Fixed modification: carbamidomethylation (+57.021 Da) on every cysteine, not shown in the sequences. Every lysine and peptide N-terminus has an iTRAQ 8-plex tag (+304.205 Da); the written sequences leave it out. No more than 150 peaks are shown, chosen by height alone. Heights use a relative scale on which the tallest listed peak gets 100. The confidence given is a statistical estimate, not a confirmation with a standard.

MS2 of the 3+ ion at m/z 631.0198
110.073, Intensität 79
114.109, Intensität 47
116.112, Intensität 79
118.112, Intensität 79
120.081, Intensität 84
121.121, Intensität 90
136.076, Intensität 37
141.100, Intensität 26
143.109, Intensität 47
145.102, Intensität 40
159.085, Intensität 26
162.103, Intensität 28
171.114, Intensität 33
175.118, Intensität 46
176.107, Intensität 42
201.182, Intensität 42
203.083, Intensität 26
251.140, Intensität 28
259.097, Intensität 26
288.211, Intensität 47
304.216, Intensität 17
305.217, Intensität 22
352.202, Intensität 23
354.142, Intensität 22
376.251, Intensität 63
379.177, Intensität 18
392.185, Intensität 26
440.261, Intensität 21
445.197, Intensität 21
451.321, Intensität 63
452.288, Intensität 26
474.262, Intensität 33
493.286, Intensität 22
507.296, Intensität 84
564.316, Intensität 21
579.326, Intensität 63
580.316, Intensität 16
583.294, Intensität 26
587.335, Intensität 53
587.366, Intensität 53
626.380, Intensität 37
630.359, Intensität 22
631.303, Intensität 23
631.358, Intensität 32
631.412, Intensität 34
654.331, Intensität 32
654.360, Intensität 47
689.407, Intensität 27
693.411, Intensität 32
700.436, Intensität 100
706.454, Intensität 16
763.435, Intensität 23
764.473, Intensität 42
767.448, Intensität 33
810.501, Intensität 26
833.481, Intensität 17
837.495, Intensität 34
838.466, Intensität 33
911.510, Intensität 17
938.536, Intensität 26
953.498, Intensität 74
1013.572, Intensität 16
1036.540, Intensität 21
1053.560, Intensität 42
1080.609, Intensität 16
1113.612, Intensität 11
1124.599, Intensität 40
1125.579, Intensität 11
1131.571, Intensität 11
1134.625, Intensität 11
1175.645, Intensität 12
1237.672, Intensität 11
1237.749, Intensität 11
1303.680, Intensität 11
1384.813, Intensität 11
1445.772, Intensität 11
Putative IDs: {"AMFLADTHLLGEIR": "99%"}
Molecular formula: C78[13C]7H139N22[15N]O23S | Calculated mass: 1890.0340 Da | Precursor mass error: +1.9 ppm | Bond coverage: 10 of 13 | Taxon: Felis catus
Annotated peaks: {"110.073": "imm(H)", "114.109": "reporter ion", "116.112": "reporter ion", "118.112": "reporter ion", "121.121": "reporter ion", "175.118": "y1", "376.251": "b1", "474.262": "y4", "507.296": "b2", "654.360": "b3", "700.436": "y6", "767.448": "b4", "837.495": "y7", "838.466": "b5", "938.536": "y8", "953.498": "b6", "1036.540": "b7-H2O", "1053.560": "y9", "1124.599": "y10", "1237.672": "y11"}

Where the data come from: This one is from Felis catus. Sample conditions: time: 7 days post-infection. The proteins had been digested by trypsin. Source instrument: TripleTOF 5600.